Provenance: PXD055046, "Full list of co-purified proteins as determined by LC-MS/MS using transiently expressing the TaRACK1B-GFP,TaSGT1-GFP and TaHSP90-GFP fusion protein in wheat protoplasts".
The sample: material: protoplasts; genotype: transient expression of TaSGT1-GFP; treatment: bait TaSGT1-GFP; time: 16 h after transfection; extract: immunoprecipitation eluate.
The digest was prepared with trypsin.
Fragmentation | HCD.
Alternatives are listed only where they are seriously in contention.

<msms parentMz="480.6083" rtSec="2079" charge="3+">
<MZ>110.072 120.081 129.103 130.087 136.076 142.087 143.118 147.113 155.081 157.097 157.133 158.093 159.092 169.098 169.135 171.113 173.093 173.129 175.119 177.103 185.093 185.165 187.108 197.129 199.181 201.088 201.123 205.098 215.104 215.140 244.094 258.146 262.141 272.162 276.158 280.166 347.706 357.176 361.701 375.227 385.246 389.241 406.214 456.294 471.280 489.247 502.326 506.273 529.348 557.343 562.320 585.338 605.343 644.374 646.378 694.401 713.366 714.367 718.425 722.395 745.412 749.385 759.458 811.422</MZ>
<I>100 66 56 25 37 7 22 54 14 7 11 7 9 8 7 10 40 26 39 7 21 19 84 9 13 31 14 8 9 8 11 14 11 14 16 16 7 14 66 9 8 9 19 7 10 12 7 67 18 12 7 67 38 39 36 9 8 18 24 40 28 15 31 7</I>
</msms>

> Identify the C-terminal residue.
Arginine (R).

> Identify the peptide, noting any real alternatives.
RLSVEHIVPSFR [99%]

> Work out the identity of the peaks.
175.119 (y1); 506.273 (y4); 605.343 (y5); 718.425 (y6); 456.294 (b4); 585.338 (b5); 722.395 (b6); 361.701 (b6 2+); 158.093 (y1-NH3); 489.247 (y4-NH3); 557.343 (a5); 694.401 (a6); 110.072 (H immonium); 120.081 (F immonium)

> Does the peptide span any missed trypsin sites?
Number missed: 1, directly after R1.

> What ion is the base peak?
m/z 110.072 represents H immonium, namely the immonium ion of histidine.

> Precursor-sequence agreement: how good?
Against the calculated m/z of 480.6088, the error is -1.0 ppm.

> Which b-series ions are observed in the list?
b4, b5 and b6.